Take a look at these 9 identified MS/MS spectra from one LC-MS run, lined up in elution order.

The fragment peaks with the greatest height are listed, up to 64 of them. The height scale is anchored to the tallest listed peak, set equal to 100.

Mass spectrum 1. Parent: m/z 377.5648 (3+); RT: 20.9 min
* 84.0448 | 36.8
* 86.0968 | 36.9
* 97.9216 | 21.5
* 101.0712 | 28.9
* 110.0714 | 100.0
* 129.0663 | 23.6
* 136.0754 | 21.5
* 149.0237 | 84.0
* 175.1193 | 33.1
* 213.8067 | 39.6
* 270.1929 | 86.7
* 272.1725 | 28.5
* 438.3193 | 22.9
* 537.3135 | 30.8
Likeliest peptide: RIPVQYAKR (prob. 90%)
Modified residues: none
Bonds covered: 3 of 8
Assigned peaks:
* 84.0448 | 36.8 immonium Q-NH3
* 86.0968 | 36.9 immonium L/I
* 97.9216 | 21.5 none
* 101.0712 | 28.9 immonium Q
* 110.0714 | 100.0 none
* 129.0663 | 23.6 none
* 136.0754 | 21.5 immonium Y
* 149.0237 | 84.0 none
* 175.1193 | 33.1 y(1)
* 213.8067 | 39.6 none
* 270.1929 | 86.7 b(2)
* 272.1725 | 28.5 none
* 438.3193 | 22.9 none
* 537.3135 | 30.8 y(4)

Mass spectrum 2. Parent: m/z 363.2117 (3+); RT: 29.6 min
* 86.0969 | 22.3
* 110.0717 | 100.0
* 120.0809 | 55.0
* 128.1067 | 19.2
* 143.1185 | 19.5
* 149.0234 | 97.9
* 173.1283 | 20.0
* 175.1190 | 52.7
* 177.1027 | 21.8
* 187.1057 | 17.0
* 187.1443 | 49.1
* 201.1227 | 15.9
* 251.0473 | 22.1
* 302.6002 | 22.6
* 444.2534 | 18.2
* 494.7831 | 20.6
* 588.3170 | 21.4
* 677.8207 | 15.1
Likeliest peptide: VTLSVEGARR (prob. 90%)
Modified residues: none
Bonds covered: 4 of 9
Assigned peaks:
* 86.0969 | 22.3 immonium L/I
* 110.0717 | 100.0 none
* 120.0809 | 55.0 none
* 128.1067 | 19.2 none
* 143.1185 | 19.5 none
* 149.0234 | 97.9 none
* 173.1283 | 20.0 a(2)
* 175.1190 | 52.7 y(1)
* 177.1027 | 21.8 none
* 187.1057 | 17.0 none
* 187.1443 | 49.1 none
* 201.1227 | 15.9 b(2)
* 251.0473 | 22.1 none
* 302.6002 | 22.6 none
* 444.2534 | 18.2 y(8)^2
* 494.7831 | 20.6 y(9)^2
* 588.3170 | 21.4 y(5)
* 677.8207 | 15.1 none

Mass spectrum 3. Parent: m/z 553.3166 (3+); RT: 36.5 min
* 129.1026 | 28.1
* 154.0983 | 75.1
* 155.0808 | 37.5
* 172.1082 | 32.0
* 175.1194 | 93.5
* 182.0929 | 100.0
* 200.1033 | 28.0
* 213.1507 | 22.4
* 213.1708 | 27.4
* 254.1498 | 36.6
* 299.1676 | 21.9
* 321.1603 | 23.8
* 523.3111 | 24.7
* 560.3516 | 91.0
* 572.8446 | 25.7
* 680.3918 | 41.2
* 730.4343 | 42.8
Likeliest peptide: QAVTNVDRTIASVKR (prob. 90%)
Modified residues: none
Bonds covered: 6 of 14
Assigned peaks:
* 129.1026 | 28.1 none
* 154.0983 | 75.1 none
* 155.0808 | 37.5 none
* 172.1082 | 32.0 a(2)
* 175.1194 | 93.5 y(1)
* 182.0929 | 100.0 b(2)-H2O
* 200.1033 | 28.0 b(2)
* 213.1507 | 22.4 none
* 213.1708 | 27.4 none
* 254.1498 | 36.6 none
* 299.1676 | 21.9 none
* 321.1603 | 23.8 none
* 523.3111 | 24.7 y(9)^2
* 560.3516 | 91.0 y(5)
* 572.8446 | 25.7 y(10)^2
* 680.3918 | 41.2 y(12)^2
* 730.4343 | 42.8 none

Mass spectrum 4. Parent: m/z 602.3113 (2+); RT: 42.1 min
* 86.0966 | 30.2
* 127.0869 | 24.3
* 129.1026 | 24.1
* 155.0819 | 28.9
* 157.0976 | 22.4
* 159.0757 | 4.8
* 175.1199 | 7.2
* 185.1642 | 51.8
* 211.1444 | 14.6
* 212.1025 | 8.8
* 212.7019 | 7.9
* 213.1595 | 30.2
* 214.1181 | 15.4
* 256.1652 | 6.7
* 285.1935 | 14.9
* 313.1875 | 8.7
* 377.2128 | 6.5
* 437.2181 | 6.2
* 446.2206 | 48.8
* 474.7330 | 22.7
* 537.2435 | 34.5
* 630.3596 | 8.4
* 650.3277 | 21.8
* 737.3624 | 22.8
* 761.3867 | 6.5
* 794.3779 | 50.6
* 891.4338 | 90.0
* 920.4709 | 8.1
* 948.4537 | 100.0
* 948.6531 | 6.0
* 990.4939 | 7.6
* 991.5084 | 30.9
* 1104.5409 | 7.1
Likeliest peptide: VGVGPGSIC(cam)TTR (prob. 99%)
Modified residues: carbamidomethylation on C9
Bonds covered: 10 of 11
Assigned peaks:
* 86.0966 | 30.2 immonium L/I
* 127.0869 | 24.3 internal-GP-CO
* 129.1026 | 24.1 a(2)
* 155.0819 | 28.9 internal-GP
* 157.0976 | 22.4 b(2)
* 159.0757 | 4.8 none
* 175.1199 | 7.2 y(1)
* 185.1642 | 51.8 none
* 211.1444 | 14.6 none
* 212.1025 | 8.8 internal-GPG
* 212.7019 | 7.9 none
* 213.1595 | 30.2 none
* 214.1181 | 15.4 internal-GVG
* 256.1652 | 6.7 b(3)
* 285.1935 | 14.9 a(4)
* 313.1875 | 8.7 b(4)
* 377.2128 | 6.5 y(3)
* 437.2181 | 6.2 y(8)-H2O^2
* 446.2206 | 48.8 y(8)^2
* 474.7330 | 22.7 y(9)^2
* 537.2435 | 34.5 y(4)
* 630.3596 | 8.4 none
* 650.3277 | 21.8 y(5)
* 737.3624 | 22.8 y(6)
* 761.3867 | 6.5 none
* 794.3779 | 50.6 y(7)
* 891.4338 | 90.0 y(8)
* 920.4709 | 8.1 none
* 948.4537 | 100.0 y(9)
* 948.6531 | 6.0 none
* 990.4939 | 7.6 none
* 991.5084 | 30.9 none
* 1104.5409 | 7.1 y(11)

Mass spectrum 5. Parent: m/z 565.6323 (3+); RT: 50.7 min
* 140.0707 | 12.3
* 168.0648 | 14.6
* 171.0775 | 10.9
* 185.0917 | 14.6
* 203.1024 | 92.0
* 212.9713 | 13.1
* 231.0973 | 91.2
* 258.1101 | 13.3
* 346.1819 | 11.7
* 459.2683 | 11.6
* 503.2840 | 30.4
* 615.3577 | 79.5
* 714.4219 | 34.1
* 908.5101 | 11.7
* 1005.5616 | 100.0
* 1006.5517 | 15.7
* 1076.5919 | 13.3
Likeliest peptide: TETSSLAPGHVGVLGGGR (prob. 90%)
Modified residues: none
Bonds covered: 8 of 17
Assigned peaks:
* 140.0707 | 12.3 none
* 168.0648 | 14.6 none
* 171.0775 | 10.9 none
* 185.0917 | 14.6 none
* 203.1024 | 92.0 a(2)
* 212.9713 | 13.1 none
* 231.0973 | 91.2 b(2)
* 258.1101 | 13.3 none
* 346.1819 | 11.7 y(4)
* 459.2683 | 11.6 y(5)
* 503.2840 | 30.4 y(11)^2
* 615.3577 | 79.5 y(7)
* 714.4219 | 34.1 y(8)
* 908.5101 | 11.7 y(10)
* 1005.5616 | 100.0 y(11)
* 1006.5517 | 15.7 none
* 1076.5919 | 13.3 y(12)

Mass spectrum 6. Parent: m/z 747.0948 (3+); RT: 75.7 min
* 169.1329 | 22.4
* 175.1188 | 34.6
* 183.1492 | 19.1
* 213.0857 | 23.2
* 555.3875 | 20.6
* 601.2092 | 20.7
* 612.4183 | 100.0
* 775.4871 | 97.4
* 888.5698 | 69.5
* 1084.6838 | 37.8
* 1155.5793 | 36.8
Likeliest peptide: KVILTPDSGDEPVIYPVLKR (prob. 90%)
Modified residues: none
Bonds covered: 6 of 19
Assigned peaks:
* 169.1329 | 22.4 none
* 175.1188 | 34.6 y(1)
* 183.1492 | 19.1 none
* 213.0857 | 23.2 internal-PD
* 555.3875 | 20.6 b(5)
* 601.2092 | 20.7 internal-PDSGDE
* 612.4183 | 100.0 y(5)
* 775.4871 | 97.4 y(6)
* 888.5698 | 69.5 y(7)
* 1084.6838 | 37.8 y(9)
* 1155.5793 | 36.8 b(11)

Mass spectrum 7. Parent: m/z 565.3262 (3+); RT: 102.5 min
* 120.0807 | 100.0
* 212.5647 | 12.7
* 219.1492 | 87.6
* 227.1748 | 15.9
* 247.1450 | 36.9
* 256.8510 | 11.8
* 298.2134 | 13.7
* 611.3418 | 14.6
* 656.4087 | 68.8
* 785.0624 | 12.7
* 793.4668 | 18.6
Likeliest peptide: FVLLALEDHPLLASR (prob. 90%)
Modified residues: none
Bonds covered: 4 of 14
Assigned peaks:
* 120.0807 | 100.0 immonium F
* 212.5647 | 12.7 none
* 219.1492 | 87.6 a(2)
* 227.1748 | 15.9 internal-LL
* 247.1450 | 36.9 b(2)
* 256.8510 | 11.8 none
* 298.2134 | 13.7 internal-LLA
* 611.3418 | 14.6 y(11)^2
* 656.4087 | 68.8 y(6)
* 785.0624 | 12.7 none
* 793.4668 | 18.6 y(7)

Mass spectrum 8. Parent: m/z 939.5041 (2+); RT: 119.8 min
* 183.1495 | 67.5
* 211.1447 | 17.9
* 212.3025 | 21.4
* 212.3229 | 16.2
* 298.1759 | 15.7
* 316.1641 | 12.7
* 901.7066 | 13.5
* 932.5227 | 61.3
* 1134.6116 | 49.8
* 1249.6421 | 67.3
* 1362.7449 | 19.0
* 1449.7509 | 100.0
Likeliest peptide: AFPISIDTTPYLELAAR (prob. 90%)
Modified residues: none
Bonds covered: 6 of 16
Assigned peaks:
* 183.1495 | 67.5 internal-PI-CO
* 211.1447 | 17.9 internal-PI
* 212.3025 | 21.4 none
* 212.3229 | 16.2 none
* 298.1759 | 15.7 internal-PIS
* 316.1641 | 12.7 b(3)
* 901.7066 | 13.5 none
* 932.5227 | 61.3 y(8)
* 1134.6116 | 49.8 y(10)
* 1249.6421 | 67.3 y(11)
* 1362.7449 | 19.0 y(12)
* 1449.7509 | 100.0 y(13)

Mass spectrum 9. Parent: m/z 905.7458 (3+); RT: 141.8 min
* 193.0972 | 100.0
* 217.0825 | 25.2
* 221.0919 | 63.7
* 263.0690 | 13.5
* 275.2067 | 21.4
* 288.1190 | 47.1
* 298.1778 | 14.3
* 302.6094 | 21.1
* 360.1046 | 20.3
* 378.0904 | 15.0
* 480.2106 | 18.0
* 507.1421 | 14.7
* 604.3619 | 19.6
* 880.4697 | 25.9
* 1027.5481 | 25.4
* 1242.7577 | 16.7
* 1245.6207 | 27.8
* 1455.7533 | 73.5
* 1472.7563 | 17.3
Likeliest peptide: GYTDAVM(ox)DDEFPLSMFFETLDKK (prob. 90%)
Modified residues: oxidation on M7
Bonds covered: 7 of 22
Assigned peaks:
* 193.0972 | 100.0 a(2)
* 217.0825 | 25.2 internal-TD
* 221.0919 | 63.7 b(2)
* 263.0690 | 13.5 internal-M(ox)D
* 275.2067 | 21.4 y(2)
* 288.1190 | 47.1 internal-TDA
* 298.1778 | 14.3 internal-PLS
* 302.6094 | 21.1 none
* 360.1046 | 20.3 internal-DDE
* 378.0904 | 15.0 none
* 480.2106 | 18.0 none
* 507.1421 | 14.7 internal-M(ox)DDE
* 604.3619 | 19.6 y(5)
* 880.4697 | 25.9 y(7)
* 1027.5481 | 25.4 y(8)
* 1242.7577 | 16.7 none
* 1245.6207 | 27.8 y(10)
* 1455.7533 | 73.5 y(12)
* 1472.7563 | 17.3 none

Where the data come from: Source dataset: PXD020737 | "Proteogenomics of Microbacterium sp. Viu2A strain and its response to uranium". Organism(s): Microbacterium sp. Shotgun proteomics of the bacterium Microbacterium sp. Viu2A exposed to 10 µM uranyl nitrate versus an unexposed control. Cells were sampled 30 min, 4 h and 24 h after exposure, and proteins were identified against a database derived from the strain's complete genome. Recorded for this sample: strain: Viu2A. The digesting enzyme was trypsin. The mass spectrometer was Q Exactive HF.